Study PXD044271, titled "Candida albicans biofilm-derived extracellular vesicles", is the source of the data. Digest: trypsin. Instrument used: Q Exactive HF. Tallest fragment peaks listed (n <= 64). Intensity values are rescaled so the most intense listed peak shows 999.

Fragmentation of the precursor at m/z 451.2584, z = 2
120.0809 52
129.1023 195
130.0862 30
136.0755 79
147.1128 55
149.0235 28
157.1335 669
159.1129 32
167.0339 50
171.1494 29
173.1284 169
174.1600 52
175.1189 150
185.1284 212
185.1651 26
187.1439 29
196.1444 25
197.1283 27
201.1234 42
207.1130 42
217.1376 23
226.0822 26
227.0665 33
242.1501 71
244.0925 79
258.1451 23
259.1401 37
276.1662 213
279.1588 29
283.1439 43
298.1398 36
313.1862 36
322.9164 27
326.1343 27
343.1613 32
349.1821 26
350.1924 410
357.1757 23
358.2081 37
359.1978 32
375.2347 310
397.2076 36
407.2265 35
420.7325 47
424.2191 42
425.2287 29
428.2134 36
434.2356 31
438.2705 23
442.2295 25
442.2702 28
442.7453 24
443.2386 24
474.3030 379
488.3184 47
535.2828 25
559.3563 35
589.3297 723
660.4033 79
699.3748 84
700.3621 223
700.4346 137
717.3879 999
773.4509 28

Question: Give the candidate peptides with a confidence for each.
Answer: ALQDVVTR [very high]

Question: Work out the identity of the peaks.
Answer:
- y6, 717.3879
- y5, 589.3297
- a2, 157.1335
- y6-H2O++, 350.1924
- y4, 474.3030
- y3, 375.2347
- y6-NH3, 700.3621
- y2, 276.1662
- b2, 185.1284
- internal VT-CO, 173.1284
- y1, 175.1189
- y6-H2O, 699.3748
- internal QD, 244.0925
- internal LQ, 242.1501
- internal VT, 201.1234
- y3-NH3, 358.2081
- y2-NH3, 259.1401
- b3, 313.1862
- b4, 428.2134
- y7-NH3++, 407.2265
- internal QDV, 343.1613
- y6++, 359.1978
- internal QDVV, 442.2295
- precursor-NH3++, 442.7453
- internal LQD, 357.1757

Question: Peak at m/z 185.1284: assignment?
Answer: The peak at m/z 185.1284 belongs to b2, i.e. the first 2 residues (AL), charge 1+.

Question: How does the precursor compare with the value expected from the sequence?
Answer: Theoretical m/z = 451.2587, thus error = -0.7 ppm.